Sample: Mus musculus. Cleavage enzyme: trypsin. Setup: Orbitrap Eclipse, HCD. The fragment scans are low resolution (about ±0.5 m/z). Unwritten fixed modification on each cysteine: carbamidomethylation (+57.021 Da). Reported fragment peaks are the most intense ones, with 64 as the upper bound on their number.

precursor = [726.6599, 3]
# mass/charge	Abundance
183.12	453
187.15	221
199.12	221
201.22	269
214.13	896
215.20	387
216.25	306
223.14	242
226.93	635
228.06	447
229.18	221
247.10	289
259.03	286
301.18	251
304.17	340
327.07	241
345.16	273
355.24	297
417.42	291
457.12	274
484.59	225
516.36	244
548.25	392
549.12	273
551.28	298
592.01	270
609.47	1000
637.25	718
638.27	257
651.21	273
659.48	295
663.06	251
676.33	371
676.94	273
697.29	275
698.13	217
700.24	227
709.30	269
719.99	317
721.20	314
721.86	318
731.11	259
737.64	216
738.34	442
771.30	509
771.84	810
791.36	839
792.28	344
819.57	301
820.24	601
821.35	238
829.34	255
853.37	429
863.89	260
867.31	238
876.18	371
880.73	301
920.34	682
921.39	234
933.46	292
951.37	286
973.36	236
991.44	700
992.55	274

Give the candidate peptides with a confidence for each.
EESQYPLGGPEAEDQMLER, confident, 99%

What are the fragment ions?
  609.47 y10++
  791.36 y6
  771.84 y14++
  637.25 b5
  991.44 y8
  920.34 y7
  853.37 y15++
  548.25 y4
  676.33 y5
  792.28 y6 M+1
  304.17 y2
  259.03 b2
  992.55 y8 M+1
  457.12 b4-NH3
  638.27 b5 M+1
  829.34 b7-H2O
  921.39 y7 M+1

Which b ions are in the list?
b2 and b5.

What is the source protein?
Nestin (Nes, Q6P5H2), residues 658 to 676.

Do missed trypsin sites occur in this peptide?
None.